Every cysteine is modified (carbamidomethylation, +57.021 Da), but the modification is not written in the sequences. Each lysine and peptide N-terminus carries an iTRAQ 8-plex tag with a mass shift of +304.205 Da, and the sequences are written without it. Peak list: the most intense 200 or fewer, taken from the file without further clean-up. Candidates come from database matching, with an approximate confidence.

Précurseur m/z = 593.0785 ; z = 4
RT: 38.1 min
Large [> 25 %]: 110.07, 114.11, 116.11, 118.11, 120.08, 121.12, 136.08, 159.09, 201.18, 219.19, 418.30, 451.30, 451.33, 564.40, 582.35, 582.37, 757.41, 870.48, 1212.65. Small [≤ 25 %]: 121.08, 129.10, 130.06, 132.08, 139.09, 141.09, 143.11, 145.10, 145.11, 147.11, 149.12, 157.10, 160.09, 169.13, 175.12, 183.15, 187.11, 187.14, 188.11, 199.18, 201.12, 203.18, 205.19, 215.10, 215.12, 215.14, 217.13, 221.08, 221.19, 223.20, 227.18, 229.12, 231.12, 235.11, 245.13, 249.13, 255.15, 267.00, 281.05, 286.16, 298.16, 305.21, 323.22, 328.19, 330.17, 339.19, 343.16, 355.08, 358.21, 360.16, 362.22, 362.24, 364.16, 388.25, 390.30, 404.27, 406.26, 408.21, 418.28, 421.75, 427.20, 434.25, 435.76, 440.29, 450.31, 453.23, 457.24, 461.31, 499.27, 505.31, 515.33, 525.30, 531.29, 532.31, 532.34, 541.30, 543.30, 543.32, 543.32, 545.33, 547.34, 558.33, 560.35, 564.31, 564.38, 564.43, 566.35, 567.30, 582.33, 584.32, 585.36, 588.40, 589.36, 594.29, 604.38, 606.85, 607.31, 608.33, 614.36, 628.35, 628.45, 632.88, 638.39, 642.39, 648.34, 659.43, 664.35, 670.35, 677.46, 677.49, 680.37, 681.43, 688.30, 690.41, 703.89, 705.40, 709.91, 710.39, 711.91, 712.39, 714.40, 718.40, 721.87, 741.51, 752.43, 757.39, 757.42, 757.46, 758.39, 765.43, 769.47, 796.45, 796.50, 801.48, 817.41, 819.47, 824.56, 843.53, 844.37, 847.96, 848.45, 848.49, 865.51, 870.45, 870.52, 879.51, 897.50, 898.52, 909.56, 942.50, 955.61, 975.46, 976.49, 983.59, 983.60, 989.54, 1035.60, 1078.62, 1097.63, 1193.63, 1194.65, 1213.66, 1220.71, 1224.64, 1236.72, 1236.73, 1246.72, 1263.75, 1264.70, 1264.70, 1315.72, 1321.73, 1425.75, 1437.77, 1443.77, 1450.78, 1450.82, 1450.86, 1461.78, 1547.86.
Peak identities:
| m/z | ion |
|---|---|
| 110.07 | immonium H |
| 114.11 | reporter ion |
| 116.11 | reporter ion |
| 118.11 | reporter ion |
| 121.12 | reporter ion |
| 305.21 | whole tag |
| 328.19 | int. VDI |
| 406.26 | b1 |
| 451.33 | y1 |
| 515.33 | a2 |
| 525.30 | b2-H2O |
| 543.32 | b2 |
| 582.35 | y2 |
| 642.39 | b3 |
| 680.37 | b9++ |
| 681.43 | y3 |
| 757.41 | b4 |
| 796.45 | y4 |
| 870.48 | b5 |
| 983.59 | b6 |
| 1097.63 | b7 |
| 1194.65 | b8-H2O |
| 1212.65 | b8 |
Proposed sequence: THVDILNDFTLDVMK (confidence 99%)
Modified residues: only the fixed ones
Theoretical neutral mass: 2368.2922 Da
Precursor error: -3.1 ppm
Matched intensity: 28%
Bonds covered: 13 of 14
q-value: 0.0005
From protein: Uridine 5'-monophosphate synthase (UMPS, A0ABI7ZLM1)
Neutral mass: 2368.285 Da

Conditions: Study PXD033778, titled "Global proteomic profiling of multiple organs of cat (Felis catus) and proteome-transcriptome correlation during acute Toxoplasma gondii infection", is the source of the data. This one is from Felis catus. Digestion was done with trypsin. Instrument of acquisition: TripleTOF 5600.